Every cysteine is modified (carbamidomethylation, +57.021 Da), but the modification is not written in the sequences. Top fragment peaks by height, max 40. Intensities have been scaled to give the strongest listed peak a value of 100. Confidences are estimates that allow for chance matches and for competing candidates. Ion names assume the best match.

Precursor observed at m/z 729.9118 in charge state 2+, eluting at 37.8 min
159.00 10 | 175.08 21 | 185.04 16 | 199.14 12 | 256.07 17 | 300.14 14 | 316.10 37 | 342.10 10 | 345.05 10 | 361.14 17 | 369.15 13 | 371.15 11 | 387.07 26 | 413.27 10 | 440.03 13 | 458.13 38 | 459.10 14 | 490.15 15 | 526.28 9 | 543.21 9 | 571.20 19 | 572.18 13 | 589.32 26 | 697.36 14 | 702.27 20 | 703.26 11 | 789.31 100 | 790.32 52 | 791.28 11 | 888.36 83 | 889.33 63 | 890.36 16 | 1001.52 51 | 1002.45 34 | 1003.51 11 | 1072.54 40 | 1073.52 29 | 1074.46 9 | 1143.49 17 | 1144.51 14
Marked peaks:
175.08: y1
361.14: y3
490.15: y4
589.32: y5
702.27: y6
789.31: y7
888.36: y8
1001.52: y9
1072.54: y10
1143.49: y11
316.10: b3
387.07: b4
458.13: b5
571.20: b6
256.07: y2-H2O
185.04: b2-H2O
369.15: b4-H2O
440.03: b5-H2O
543.21: a6
459.10: b5 iso1
703.26: y6 iso1
790.32: y7 iso1
1002.45: y9 iso1
1073.52: y10 iso1
1144.51: y11 iso1
Possible sequences:
#1 SDLAALVSLVESVR (prob. 99%)
Theoretical neutral mass: 1457.8090 Da
Mass error: +0.1 ppm
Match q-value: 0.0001
From protein: Anastral spindle 2, isoform A (ana2, Q9XZ31)
Protein positions: 195-208
Taxon: Drosophila melanogaster
Neutral mass: 1457.809 Da
Residues whose order the peaks leave open: S1-L3, S12-V13

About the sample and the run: Species in the dataset: Drosophila melanogaster and Homo sapiens. The peptides result from digestion with trypsin. Instrument: Orbitrap Fusion. Fragment tolerance: 0.5 m/z.